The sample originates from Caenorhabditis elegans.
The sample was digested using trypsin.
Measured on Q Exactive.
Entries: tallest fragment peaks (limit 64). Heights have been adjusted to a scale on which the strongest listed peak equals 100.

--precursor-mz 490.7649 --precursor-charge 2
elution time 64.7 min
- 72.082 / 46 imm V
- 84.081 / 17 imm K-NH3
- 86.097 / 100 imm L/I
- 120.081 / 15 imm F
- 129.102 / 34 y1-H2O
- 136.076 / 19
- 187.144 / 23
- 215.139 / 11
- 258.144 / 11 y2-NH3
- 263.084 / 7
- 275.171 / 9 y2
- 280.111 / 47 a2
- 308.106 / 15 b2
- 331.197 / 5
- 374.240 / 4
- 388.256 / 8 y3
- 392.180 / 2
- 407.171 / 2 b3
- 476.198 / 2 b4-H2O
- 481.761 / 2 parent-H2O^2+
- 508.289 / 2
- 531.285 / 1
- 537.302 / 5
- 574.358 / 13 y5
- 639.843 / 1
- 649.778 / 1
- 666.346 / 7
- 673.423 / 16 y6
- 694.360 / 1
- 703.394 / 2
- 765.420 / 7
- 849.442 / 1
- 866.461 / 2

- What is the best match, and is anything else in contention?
  C[Carbamidomethyl]FVSVIQK
P(correct): 99%
Probable second peptide in the scan: LTVEYLNK (2+, m/z 490.28): b2 215.139, y3 374.240, y4 537.302, y5 666.346, y7 866.461